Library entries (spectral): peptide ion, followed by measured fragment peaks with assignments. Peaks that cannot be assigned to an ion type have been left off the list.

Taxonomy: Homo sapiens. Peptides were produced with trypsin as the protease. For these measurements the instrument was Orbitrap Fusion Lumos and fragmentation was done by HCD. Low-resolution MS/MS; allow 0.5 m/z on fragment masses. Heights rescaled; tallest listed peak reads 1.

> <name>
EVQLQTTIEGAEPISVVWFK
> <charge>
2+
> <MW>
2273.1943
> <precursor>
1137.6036
211.08/0.28 <b2-H2O>
294.17/0.27 <y2>
339.15/0.91 <b3-H2O>
357.13/0.80 <b3>
452.16/0.32 <b4-H2O>
470.16/0.27 <b4>
480.26/0.67 <y3>
579.38/0.50 <y4>
598.20/0.24 <b5>
765.33/0.49 <y6>
782.48/0.18 <b7-H2O>
895.42/0.18 <b8-H2O>
975.57/0.98 <y8>
976.61/0.35 <y8 M+1>
1104.65/0.40 <y9>
1175.65/0.21 <y10>
1232.64/1.00 <y11>
1233.67/0.43 <y11 M+1>
1343.67/0.18 <y12-H2O>
1361.72/1.00 <y12>
1362.70/0.59 <y12 M+1>
1474.74/0.48 <y13>
1475.75/0.22 <y13 M+1>
1575.84/0.44 <y14>
1576.85/0.39 <y14 M+1>
1676.85/0.41 <y15>
1677.85/0.34 <y15 M+1>
1804.97/0.23 <y16>
END
Confidence: 99%

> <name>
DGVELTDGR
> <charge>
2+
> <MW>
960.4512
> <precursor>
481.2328
173.12/0.14 <b2>
175.09/0.11 <y1>
215.13/0.07 <y2-NH3>
224.82/0.08 <y4++>
232.15/0.46 <y2>
244.16/0.17 <a3>
272.12/0.27 <b3>
347.18/0.10 <y3>
401.12/0.08 <b4>
448.19/0.39 <y4>
449.17/0.07 <y4 M+1>
472.30/0.09 <p-H2O++>
561.25/0.58 <y5>
562.23/0.15 <y5 M+1>
672.31/0.18 <y6-H2O>
690.27/1.00 <y6>
691.26/0.35 <y6 M+1>
END
Confidence: 99%